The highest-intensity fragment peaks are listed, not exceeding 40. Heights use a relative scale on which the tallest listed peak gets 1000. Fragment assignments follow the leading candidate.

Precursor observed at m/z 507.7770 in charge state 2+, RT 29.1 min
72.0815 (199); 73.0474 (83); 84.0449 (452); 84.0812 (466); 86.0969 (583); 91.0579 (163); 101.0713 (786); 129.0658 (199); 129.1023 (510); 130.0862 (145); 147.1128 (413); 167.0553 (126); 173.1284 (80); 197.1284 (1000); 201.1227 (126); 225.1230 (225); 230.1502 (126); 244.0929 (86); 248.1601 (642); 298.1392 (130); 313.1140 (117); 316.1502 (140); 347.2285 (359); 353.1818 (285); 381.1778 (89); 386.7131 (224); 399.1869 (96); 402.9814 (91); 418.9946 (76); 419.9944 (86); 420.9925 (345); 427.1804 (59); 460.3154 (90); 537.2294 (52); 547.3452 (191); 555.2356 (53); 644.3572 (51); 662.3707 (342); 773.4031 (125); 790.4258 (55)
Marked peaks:
147.1128	y1
248.1601	y2
347.2285	y3
460.3154	y4
547.3452	y5
662.3707	y6
790.4258	y7
225.1230	b2
353.1818	b3
555.2356	b5
129.1023	y1-H2O
130.0862	y1-NH3
230.1502	y2-H2O
644.3572	y6-H2O
773.4031	y7-NH3
386.7131	y7-H2O^2+
537.2294	b5-H2O
84.0449	a1
197.1284	a2
173.1284	internal SI-CO
201.1227	internal SI
244.0929	internal QD
298.1392	internal DSI-H2O
316.1502	internal DSI
72.0815	immonium V
84.0812	immonium K-NH3
86.0969	immonium L/I
101.0713	immonium Q
Proposed sequence: [-17.0265]-QIQDSIVTK (0.99)
Modified residues: cyclisation to pyroglutamate on the N-terminus
Formula: C44H75N11O16
Mass error: +0.1 ppm
Matched intensity: 84%
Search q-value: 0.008
Precursor neutral mass: 1013.539 Da

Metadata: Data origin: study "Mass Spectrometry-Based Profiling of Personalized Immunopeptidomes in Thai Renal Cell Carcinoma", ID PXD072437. organism=Homo sapiens. Tissue pulverised and lysed; HLA class I complexes immunopurified with W6/32 antibody on Protein G; peptides eluted in 10% acetic acid; offline RP-HPLC into 11 pooled fractions; nano LC-MS/MS on Q Exactive, label-free. The sample: material: kidney tumour tissue; clinical group: renal cell carcinoma; extract: HLA class I immunopeptides (W6/32 immunoprecipitation); fraction: 11. No protease step here; the peptides were measured undigested. For these measurements the instrument was Q Exactive HF.